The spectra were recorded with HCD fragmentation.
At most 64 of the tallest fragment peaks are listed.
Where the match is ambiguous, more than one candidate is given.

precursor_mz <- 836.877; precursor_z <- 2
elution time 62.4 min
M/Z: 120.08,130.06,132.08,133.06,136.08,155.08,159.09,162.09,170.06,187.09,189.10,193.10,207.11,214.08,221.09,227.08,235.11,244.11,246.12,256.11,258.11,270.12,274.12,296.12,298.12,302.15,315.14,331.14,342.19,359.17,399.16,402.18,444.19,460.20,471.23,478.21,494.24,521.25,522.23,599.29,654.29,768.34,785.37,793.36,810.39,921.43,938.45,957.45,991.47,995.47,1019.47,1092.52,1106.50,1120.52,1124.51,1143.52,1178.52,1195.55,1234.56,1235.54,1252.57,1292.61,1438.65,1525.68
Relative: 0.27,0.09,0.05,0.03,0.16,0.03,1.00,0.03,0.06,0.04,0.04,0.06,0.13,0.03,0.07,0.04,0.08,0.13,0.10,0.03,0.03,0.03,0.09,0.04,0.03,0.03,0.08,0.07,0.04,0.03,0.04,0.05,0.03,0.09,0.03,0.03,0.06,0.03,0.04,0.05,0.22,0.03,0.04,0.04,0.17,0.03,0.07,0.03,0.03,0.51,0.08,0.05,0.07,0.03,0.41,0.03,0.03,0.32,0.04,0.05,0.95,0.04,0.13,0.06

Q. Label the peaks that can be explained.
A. imm. F 120.08; y2 133.06; imm. Y 136.08; int. PG 155.08; imm. W 159.09; int. GY-CO 193.10; a2 207.11; int. GY 221.09; b2 235.11; int. WG 244.11; int. SW-CO 246.12; int. SW-H2O 256.11; int. GAE 258.11; int. SW 274.12; y3 296.12; int. PGF 302.15; int. WGA 315.14; int. SWG 331.14; int. GQR 342.19; int. PGFG 359.17; int. SWGA 402.18; int. WGAE 444.19; b4-H2O 460.20; int. EGQR 471.23; b4 478.21; int. PGFGY 522.23; y7 654.29; y8-NH3 793.36; y8 810.39; y9-NH3 921.43; y9 938.45; a9 991.47; y10 995.47; b9 1019.47; y11-H2O 1106.50; y11 1124.51; y12-NH3 1178.52; y12 1195.55; y13-H2O 1234.56; y13-NH3 1235.54; y13 1252.57; y14 1438.65; y15 1525.68

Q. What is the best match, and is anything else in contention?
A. FSWGAEGQRPGFGYGG
Probability: 99%
Next best: none found